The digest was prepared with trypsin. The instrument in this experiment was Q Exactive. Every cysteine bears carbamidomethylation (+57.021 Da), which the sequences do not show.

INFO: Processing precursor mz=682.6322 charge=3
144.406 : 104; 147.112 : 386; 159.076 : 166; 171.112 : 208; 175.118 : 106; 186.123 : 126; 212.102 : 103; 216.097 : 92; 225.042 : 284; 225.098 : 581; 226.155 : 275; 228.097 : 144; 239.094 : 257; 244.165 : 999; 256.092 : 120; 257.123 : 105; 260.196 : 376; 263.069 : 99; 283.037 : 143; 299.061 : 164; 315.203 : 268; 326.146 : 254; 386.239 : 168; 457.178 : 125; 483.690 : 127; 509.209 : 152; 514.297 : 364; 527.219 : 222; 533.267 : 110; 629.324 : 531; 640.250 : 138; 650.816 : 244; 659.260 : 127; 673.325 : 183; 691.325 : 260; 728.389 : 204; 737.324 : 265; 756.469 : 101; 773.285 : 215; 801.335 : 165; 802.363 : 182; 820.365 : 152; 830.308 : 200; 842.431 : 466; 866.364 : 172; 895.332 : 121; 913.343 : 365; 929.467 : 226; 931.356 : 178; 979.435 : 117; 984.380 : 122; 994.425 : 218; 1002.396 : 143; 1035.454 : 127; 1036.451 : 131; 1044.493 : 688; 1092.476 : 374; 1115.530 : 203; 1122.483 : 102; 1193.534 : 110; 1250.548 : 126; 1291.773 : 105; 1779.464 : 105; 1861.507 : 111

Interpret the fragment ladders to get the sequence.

Precursor neutral mass is 2044.875 Da (m/z 682.6322, charge state 3+).

y series, read from the C-terminus, starting from water plus a proton (19.018):
y1 147.112: +128.094 = K
y2 244.165: +97.053 = P
y3 315.203: +71.038 = A
y4 386.239: +71.036 = A
y5 514.297: +128.058 = Q
y6 629.324: +115.027 = D
y7 728.389: +99.065 = V
y8 842.431: +114.042 = N
y9 929.467: +87.036 = S
y10 1044.493: +115.026 = perhaps D
y11 1115.530: +71.037 = A
Remainder from the last y ion to MH+: 930.35 = residues left unassigned

b ladder (N-terminus first), start = proton (1.007):
b2 225.098: +224.091 = a gap that could be H + S
b3 326.146: +101.048 = T
b? 527.219: +201.073 = a gap that could be N + S
b? 773.285: +246.066 = a gap that could be D + M
b? 830.308: +57.023 = G
b? 931.356: +101.048 = T
b? 1002.396: +71.040 = A

Putting the steps together: <224.091>T<201.073><246.066>GTA<115.026>SNVDQAAPK. This is not a full sequence.

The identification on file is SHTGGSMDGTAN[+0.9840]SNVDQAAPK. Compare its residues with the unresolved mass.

224.091 Da is SH, whose residues add up to 224.091.
201.073 Da is GGS, whose residues add up to 201.075.
246.066 Da is MD, whose residues add up to 246.067.
115.026 Da is N[+0.9840], whose residues add up to 115.027.
Total: 2044.876 Da calculated, 2044.875 Da from the precursor.

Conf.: 99%
Labelled peaks: 147.112 (y1), 159.076 (int(TG)), 216.097 (int(TGG)), 225.098 (b2), 226.155 (y2-18), 244.165 (y2), 315.203 (y3), 326.146 (b3), 386.239 (y4), 457.178 (b10-18^2), 509.209 (b6-18), 514.297 (y5), 527.219 (b6), 629.324 (y6), 640.250 (b7-18), 728.389 (y7), 773.285 (b8), 830.308 (b9), 842.431 (y8), 913.343 (b10-18), 929.467 (y9), 931.356 (b10), 984.380 (b11-18), 1002.396 (b11), 1044.493 (y10), 1115.530 (y11)